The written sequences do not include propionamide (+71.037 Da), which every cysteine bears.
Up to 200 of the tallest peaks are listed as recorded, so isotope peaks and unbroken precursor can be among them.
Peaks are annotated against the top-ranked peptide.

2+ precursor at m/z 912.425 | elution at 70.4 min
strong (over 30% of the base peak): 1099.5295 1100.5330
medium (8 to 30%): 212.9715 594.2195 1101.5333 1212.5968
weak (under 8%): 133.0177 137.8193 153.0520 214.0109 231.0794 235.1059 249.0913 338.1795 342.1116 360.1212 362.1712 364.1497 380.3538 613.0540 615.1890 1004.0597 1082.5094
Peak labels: 235.1059 b2, 338.1795 y2, 362.1712 int. M[Oxidation]TI, 364.1497 b3, 594.2195 b5-H2O, 1082.5094 y8-NH3, 1099.5295 y8, 1100.5330 y8 iso1, 1101.5333 y8 iso2, 1212.5968 y9
Plausible peptides:
#1 SFEM[Oxidation]TIPQFQNFYR: 90%
Formula: C84H118N20O24S
Theoretical neutral mass: 1822.8349 Da
Intensity explained: 75%
Backbone bonds with an ion: 5 of 13
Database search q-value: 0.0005
Measured neutral mass: 1822.835 Da

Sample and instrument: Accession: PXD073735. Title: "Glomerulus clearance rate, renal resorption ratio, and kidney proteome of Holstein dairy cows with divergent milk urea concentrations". Sample species: Bos taurus. The sample: strain: German Holstein; material: kidney cortex and medulla; medium: total mixed ration, 15% crude protein. Protease: trypsin. Instrument = Q Exactive HF.